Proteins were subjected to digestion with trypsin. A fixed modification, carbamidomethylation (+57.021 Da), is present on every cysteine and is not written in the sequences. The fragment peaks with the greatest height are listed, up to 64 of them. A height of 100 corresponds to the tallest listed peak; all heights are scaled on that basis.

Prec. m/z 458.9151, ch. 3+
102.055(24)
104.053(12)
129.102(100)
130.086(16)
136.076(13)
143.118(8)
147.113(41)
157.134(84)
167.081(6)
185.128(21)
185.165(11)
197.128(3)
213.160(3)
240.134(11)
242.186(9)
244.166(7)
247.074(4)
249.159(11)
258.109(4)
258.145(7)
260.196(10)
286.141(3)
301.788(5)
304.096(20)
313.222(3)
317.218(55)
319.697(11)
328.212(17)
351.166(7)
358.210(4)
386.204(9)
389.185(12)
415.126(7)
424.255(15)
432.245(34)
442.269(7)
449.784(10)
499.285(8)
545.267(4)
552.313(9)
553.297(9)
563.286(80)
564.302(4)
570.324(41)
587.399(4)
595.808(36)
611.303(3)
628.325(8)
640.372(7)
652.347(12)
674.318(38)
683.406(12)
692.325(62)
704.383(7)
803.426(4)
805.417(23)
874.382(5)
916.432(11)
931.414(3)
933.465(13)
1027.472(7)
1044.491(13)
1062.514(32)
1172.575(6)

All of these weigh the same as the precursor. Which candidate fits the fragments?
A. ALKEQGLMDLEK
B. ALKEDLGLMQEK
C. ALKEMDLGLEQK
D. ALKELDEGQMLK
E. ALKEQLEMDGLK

The answer is E. Looking at matched b and y ions, we get 10 for A, 8 for B, 8 for C, 9 for D and 16 for E.

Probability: 99%
Matched peaks: imm E 102.055; imm M 104.053; y1-18 129.102; y1-17 130.086; y1 147.113; a2 157.134; b2 185.128; int KE-18 240.134; y2-18 242.186; int MD 247.074; int EQ 258.109; int KE 258.145; y2 260.196; int DGL 286.141; int MDG 304.096; b3 313.222; y3 317.218; int KEQ 386.204; b4-18 424.255; y4 432.245; b4 442.269; int LKEQ 499.285; y5-18 545.267; b5-18 552.313; b5-17 553.297; y5 563.286; b5 570.324; y10^2 595.808; y11^2 652.347; y6-18 674.318; b6 683.406; y6 692.325; y7 805.417; y8-17 916.432; y8 933.465; y9-18 1044.491; y9 1062.514